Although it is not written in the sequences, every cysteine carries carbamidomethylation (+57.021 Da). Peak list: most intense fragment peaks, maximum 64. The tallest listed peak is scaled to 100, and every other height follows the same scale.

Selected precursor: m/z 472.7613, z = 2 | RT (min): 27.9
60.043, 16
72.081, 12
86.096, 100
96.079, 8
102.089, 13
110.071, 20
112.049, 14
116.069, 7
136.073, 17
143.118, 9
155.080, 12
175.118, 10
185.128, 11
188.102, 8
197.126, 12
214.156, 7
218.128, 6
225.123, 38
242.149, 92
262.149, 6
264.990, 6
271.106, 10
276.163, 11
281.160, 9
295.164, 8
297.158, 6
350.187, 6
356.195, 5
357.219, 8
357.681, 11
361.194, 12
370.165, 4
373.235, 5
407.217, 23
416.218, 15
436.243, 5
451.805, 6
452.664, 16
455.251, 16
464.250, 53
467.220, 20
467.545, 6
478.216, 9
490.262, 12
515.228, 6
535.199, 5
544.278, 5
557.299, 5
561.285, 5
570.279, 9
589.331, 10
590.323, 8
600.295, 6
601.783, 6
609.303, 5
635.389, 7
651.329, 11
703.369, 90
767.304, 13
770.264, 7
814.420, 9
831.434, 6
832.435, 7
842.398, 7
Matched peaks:
- 86.096: imm L/I
- 242.149: b2
- 703.369: y6
- 464.250: prec-NH3²⁺
- 225.123: b2-NH3
- 407.217: y7-H2O²⁺
- 455.251: b4
- 60.043: imm S
- 416.218: y7²⁺
- 490.262: y4
- 72.081: imm V
- 589.331: y5
- 175.118: y1
- 570.279: b5
- 814.420: y7-NH3
- 295.164: y5²⁺
- 357.219: y3-H2O
- 214.156: a2
- 262.149: y2
- 831.434: y7
- 356.195: b3
Putative IDs:
  IQNVDISR	confident, 99%
Modified residues: none | Monoisotopic mass: 943.5087 Da | Precursor error: -0.7 ppm | Intensity explained: 59% | Backbone bonds with an ion: 7 of 7 | Taxon: Haloferax mediterranei | Precursor neutral mass: 943.508 Da

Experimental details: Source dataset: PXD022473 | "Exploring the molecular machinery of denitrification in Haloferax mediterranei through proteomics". The specimen is from Haloferax mediterranei ATCC 33500. Conditions of this sample: strain: R-4 (ATCC 33500); material: membrane fraction (detergent micelles); genotype: wild type; treatment: anaerobic with 50 mM nitrate (denitrifying); time: 6 days anaerobic incubation; medium: 20% salt water with 0.5% yeast extract; extract: Triton X-100 solubilised membrane proteins; method: reversed-phase peptide LC, positive ESI QTOF, Auto MS/MS. The peptides result from digestion with trypsin. Precursor fragmentation: CID.